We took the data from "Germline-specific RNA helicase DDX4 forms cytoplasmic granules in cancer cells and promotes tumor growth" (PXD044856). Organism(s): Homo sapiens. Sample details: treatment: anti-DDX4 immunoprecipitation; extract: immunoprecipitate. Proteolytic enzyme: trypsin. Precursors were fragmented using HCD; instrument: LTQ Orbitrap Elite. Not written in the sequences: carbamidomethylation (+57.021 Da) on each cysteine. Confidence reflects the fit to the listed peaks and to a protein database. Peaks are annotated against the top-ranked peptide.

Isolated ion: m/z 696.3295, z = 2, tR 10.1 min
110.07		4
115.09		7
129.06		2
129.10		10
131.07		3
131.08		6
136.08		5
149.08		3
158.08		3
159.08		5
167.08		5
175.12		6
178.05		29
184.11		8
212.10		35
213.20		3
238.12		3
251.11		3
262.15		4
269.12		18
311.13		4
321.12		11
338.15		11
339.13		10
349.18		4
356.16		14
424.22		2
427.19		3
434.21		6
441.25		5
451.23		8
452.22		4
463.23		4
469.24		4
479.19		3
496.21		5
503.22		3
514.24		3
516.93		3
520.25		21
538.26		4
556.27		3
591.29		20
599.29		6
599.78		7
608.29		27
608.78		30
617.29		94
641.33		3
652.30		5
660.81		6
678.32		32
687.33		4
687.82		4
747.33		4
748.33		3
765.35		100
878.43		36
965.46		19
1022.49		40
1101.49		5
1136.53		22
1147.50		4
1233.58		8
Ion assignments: 175.12 (y1 +R), 262.15 (y2 +S), 349.18 (y3 +S), 463.23 (y4 +N), 520.25 (y5 +G), 591.29 (y6 +A), 678.32 (y7 +S), 765.35 (y8 +S), 878.43 (y9 +I), 965.46 (y10 +S), 1022.49 (y11 +G), 1136.53 (y12 +N), 1233.58 (y13 +P), 617.29 (y13^2), 660.81 (y14^2 +S), 159.08 (b2 +AS), 427.19 (b5 +PNG), 503.22 (y5-17), 747.33 (y8-18), 748.33 (y8-17), 608.29 (y13-18^2), 608.78 (y13-17^2), 652.30 (y14-17^2), 238.12 (b3-18), 496.21 (b6-18), 131.08 (a2), 687.33 (precursor-18^2), 687.82 (precursor-17^2), 184.11 (internal-PN-28), 212.10 (internal-PN), 269.12 (internal-PNG), 356.16 (internal-SPNG), 469.24 (internal-PNGSI), 556.27 (internal-PNGSIS)
Best candidate: ASPNGSISSAGNSSR
Reliability: 0.99
Other candidates: -
Modified residues: none; Monoisotopic mass: 1390.6437 Da; Share of listed intensity explained: 77%; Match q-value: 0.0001; From protein: BTB/POZ domain-containing protein 10 (BTBD10, Q9BSF8); Measured neutral mass: 1390.644 Da; Order taken from the database: none